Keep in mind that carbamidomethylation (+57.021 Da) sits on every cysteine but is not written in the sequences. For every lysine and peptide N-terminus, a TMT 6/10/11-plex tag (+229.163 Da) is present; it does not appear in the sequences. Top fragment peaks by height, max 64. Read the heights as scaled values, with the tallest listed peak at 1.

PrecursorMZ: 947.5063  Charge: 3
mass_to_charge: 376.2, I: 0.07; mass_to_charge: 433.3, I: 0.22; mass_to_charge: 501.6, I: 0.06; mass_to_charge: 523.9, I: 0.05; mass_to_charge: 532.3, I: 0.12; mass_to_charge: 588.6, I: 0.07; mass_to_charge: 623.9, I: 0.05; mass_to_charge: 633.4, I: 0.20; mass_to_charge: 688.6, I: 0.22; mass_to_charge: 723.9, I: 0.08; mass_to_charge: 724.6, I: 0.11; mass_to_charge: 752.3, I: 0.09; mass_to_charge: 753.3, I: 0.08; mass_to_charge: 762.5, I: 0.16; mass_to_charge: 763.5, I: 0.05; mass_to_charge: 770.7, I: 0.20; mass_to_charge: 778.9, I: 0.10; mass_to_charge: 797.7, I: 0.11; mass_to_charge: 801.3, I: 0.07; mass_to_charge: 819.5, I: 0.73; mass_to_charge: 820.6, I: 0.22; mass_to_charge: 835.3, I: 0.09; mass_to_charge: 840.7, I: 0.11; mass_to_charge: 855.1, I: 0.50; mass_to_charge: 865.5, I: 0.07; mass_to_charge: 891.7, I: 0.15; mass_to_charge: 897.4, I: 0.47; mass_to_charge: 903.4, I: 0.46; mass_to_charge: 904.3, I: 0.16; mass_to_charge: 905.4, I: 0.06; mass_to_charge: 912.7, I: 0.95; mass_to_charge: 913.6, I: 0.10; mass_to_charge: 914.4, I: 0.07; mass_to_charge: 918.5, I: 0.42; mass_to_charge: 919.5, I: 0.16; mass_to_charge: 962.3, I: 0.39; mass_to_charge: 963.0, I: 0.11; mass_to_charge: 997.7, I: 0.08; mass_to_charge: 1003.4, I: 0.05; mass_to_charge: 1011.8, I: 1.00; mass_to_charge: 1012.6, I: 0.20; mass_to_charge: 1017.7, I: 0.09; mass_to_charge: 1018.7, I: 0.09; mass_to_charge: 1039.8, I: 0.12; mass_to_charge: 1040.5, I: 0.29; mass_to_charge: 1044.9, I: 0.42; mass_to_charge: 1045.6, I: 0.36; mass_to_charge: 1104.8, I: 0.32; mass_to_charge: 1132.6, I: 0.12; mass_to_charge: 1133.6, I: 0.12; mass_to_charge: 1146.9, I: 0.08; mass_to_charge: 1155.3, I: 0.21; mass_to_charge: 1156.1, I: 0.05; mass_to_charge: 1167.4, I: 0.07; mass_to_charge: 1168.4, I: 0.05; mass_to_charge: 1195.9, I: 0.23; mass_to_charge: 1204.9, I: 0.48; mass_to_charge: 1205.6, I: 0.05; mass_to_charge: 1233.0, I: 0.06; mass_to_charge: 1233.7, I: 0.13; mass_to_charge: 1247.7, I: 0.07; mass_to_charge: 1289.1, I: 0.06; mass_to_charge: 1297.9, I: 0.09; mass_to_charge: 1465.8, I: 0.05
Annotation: {"1011.8": "b16++", "912.7": "b14++", "819.5": "y6", "855.1": "b13++", "1204.9": "b20++", "903.4": "b14-H2O++", "918.5": "y7", "962.3": "b15++", "1104.8": "b18++", "433.3": "y2", "820.6": "y6 13C", "688.6": "b10++", "1155.3": "b19++", "633.4": "y4", "762.5": "y5", "919.5": "y7 13C", "1132.6": "y9", "532.3": "y3", "797.7": "b12++", "1017.7": "y8", "723.9": "b11++", "376.2": "y1", "1247.7": "y10", "1233.0": "b21++", "763.5": "y5 13C", "1465.8": "y12", "623.9": "b9++", "523.9": "b7++"}
Hits:
1. RDFIATLEAEAFDDVVGETVGK (confident, 99%)
Elemental formula: C121[13C]8H204N28[15N]2O41 | Share of listed intensity explained: 62% | Bond coverage: 14 of 21 | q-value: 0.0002 | From protein: Microtubule-associated protein 4 (MAP4, P27816) | Order not shown by the fragments: R1-L7, E8-A9

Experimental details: Organism(s): Homo sapiens. The protease here was trypsin. Mass spectrometer: Orbitrap Fusion Lumos. Fragmentation method: CID. Expect fragment mass errors of up to 0.5 m/z.